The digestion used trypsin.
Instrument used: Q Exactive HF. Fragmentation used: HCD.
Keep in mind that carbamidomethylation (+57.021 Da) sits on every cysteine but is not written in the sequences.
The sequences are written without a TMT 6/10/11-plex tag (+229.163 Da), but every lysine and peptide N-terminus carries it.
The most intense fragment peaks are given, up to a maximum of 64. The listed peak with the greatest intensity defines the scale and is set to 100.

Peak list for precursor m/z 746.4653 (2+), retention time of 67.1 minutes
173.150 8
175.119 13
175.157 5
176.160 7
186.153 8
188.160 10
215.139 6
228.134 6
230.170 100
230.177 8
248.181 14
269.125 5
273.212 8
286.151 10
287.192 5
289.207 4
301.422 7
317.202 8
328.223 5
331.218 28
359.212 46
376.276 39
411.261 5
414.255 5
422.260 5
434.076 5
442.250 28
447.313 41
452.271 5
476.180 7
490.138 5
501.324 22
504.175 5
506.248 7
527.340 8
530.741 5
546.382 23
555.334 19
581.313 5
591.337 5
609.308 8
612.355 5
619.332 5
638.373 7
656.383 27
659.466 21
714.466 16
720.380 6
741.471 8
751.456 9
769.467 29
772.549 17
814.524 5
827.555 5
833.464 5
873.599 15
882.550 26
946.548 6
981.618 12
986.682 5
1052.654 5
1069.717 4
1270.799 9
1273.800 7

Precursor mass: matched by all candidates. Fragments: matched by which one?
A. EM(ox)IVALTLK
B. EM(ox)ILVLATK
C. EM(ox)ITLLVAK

Candidate C, EM(ox)ITLLVAK. Series b and y, matched ions: 6 for A, 6 for B and 13 for C.

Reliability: confident, 99%
What each peak is:
whole tag 230.170
int. ITL 328.223
a1 331.218
b1 359.212
y1 376.276
b2-CH4SO 442.250
y2 447.313
b2 506.248
y3 546.382
b3-CH4SO 555.334
a3 591.337
b3 619.332
b4-CH4SO 656.383
y4 659.466
prec-CH4SO++ 714.466
b4 720.380
b5-CH4SO 769.467
y5 772.549
b5 833.464
y6 873.599
b6-CH4SO 882.550
b6 946.548
b7-CH4SO 981.618
y7 986.682
b8-CH4SO 1052.654
y8-CH4SO 1069.717